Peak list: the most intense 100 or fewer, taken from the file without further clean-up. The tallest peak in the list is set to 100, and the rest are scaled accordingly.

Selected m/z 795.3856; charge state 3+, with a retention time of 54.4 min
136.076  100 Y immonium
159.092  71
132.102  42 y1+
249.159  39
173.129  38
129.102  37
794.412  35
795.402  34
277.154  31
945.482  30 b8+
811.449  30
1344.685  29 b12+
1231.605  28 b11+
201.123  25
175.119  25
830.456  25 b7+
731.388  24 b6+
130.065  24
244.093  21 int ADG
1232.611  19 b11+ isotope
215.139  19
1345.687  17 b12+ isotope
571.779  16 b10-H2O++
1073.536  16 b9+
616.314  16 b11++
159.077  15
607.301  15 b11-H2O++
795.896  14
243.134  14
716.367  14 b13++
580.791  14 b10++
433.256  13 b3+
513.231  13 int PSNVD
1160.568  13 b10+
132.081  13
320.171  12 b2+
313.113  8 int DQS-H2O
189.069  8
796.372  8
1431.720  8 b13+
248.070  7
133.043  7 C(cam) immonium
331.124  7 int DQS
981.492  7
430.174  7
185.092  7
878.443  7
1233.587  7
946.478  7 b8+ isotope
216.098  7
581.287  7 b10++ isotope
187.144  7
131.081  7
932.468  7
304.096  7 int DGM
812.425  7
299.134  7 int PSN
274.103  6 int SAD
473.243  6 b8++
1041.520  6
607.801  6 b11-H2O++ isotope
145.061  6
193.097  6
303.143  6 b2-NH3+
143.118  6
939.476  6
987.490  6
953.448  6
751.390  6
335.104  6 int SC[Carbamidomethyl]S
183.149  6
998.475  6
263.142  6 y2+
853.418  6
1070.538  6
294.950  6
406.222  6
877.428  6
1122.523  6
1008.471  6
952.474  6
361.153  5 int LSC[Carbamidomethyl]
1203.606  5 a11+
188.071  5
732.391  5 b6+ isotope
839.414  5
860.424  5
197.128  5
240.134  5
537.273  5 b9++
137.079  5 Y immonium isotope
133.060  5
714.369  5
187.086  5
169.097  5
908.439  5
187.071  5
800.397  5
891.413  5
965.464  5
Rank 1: YRLPSNVDQSALSC[Carbamidomethyl]SLSADGML (99%)
Monoisotopic mass: 2383.1148 Da
Precursor mass error: +8.5 ppm
Matched intensity: 45%
Cleavages seen: 12 of 21
From protein: Alpha-crystallin A chain (CRYAA, P02489)
Protein positions: 118-139
Stretches of unproven order: Y1-R2, P4-N6, C14-G20

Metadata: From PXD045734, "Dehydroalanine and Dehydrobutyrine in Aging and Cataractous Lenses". In terms of species, the sample is from Homo sapiens. Sample details: material: lens fiber cells; extract: urea-insoluble fraction; lens region: outer nucleus. Digested with trypsin. The instrument in this experiment was Q Exactive; ions were fragmented by HCD.